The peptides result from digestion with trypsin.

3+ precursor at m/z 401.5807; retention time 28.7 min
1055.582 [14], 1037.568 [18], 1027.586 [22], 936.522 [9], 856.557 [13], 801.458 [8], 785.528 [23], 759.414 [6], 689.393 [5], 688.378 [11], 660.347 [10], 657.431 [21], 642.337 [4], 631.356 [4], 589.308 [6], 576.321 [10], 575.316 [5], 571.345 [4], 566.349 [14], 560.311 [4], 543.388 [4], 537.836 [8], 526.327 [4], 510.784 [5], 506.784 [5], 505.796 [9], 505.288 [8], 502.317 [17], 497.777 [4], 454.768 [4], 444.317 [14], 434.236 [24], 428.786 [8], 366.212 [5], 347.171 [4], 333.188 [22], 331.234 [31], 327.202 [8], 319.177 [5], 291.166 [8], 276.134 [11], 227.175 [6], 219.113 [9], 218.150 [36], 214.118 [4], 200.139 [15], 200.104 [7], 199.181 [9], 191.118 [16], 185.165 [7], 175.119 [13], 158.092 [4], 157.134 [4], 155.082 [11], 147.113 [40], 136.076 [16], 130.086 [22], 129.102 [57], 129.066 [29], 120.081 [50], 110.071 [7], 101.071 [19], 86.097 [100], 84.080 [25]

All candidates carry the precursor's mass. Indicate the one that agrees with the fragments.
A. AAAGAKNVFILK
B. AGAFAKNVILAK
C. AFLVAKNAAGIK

B

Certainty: almost certain
Fragment ions: immonium L/I 86.097 | y1-H2O 129.102 | immonium F 120.081 | y1 147.113 | y2 218.150 | y3 331.234 | b2 129.066 | immonium K-NH3 84.080 | y7 785.528 | y1-NH3 130.086 | y6 657.431 | a2 101.071 | y9++ 502.317 | internal AF-CO 191.118 | y2-H2O 200.139 | y11++ 566.349 | y4 444.317 | y8 856.557 | internal GAF 276.134 | b7 660.347 | internal IL-CO 199.181 | internal AF 219.113 | y10++ 537.836 | y8++ 428.786 | internal NVI 327.202 | b3 200.104 | b8 759.414 | internal IL 227.175 | a4 319.177 | y5 543.388 | b4 347.171 | b7-H2O 642.337 | internal NV 214.118